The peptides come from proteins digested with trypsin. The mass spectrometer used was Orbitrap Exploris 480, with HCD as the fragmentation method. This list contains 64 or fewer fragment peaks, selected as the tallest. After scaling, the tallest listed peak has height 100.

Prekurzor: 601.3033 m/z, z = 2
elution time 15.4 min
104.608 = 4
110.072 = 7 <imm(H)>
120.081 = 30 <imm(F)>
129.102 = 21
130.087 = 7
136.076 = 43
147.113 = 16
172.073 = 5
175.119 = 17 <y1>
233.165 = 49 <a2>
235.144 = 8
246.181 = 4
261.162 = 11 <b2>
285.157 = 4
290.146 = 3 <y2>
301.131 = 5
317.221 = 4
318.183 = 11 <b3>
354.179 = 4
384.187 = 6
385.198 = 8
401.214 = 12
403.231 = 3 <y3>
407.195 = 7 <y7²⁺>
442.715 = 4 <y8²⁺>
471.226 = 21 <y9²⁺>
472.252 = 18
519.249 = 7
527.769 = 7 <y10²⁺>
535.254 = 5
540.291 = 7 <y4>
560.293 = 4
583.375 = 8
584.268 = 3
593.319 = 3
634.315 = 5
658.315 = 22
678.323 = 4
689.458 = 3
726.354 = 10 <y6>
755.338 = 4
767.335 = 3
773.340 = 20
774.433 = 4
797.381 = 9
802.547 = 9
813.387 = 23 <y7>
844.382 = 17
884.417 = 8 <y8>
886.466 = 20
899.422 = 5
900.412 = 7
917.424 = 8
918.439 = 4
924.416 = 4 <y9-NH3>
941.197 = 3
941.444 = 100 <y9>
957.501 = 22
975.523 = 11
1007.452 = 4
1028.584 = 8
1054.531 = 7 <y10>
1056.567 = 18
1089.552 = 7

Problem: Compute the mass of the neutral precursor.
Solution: 1200.592 Da, the result of (m/z minus 1.00728) times 2.

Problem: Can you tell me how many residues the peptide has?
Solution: It has 11 residues.

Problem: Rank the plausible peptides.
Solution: FIGASGEHIDR (99%)
Likely co-fragmented peptide: YVKNEYYADGEAPER, charge 3, m/z 601.95; its peaks: y3 401.21, y4 472.25, y6 658.32, y7 773.34, b6 797.38, y8 844.38